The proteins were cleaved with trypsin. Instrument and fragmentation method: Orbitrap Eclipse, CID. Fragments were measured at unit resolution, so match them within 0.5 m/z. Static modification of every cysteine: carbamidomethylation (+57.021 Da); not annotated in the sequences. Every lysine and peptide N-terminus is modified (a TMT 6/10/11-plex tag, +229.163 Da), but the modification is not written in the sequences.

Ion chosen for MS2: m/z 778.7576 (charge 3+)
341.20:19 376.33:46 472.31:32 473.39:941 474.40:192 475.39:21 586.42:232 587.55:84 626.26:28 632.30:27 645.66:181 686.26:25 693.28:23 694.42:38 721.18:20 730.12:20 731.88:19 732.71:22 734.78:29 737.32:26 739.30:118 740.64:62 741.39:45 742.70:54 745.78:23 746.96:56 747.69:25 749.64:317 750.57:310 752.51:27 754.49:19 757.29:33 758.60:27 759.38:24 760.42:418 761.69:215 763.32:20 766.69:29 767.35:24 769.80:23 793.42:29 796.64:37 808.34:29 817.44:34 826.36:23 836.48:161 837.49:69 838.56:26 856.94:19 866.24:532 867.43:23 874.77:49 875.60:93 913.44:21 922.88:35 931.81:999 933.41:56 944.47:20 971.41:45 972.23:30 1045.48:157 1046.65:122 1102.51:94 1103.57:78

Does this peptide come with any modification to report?
None to report.

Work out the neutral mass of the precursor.
2333.251 Da, the result of (m/z minus 1.00728) times 3.

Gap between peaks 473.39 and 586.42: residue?
The gap amounts to 113.03; the matching residue is leucine or isoleucine (L/I) at residue mass 113.08.

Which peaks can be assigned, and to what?
y1 +K 376.33
y2 +P 473.39
y3 +L 586.42
y4 +Y 749.64
y5 +S 836.48
y9++ 645.66
y11++ +ST 739.30
b4 632.30
b5 +Q 760.42
b7 +PS 944.47
b8 +T 1045.48
b13++ 793.42
b15++ +YL 931.81
b14-H2O++ 866.24
y2 M+1 474.40
y3 M+1 587.55
y5 M+1 837.49

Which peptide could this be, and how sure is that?
TEATQPSTPQDISYLPK (confidence 0.99)

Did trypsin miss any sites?
None were missed.

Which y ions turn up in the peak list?
y1, y2, y3, y4, y5, y9 and y11.

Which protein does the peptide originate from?
Sal-like protein 4 (Sall4, Q8BX22), residues 152 to 168.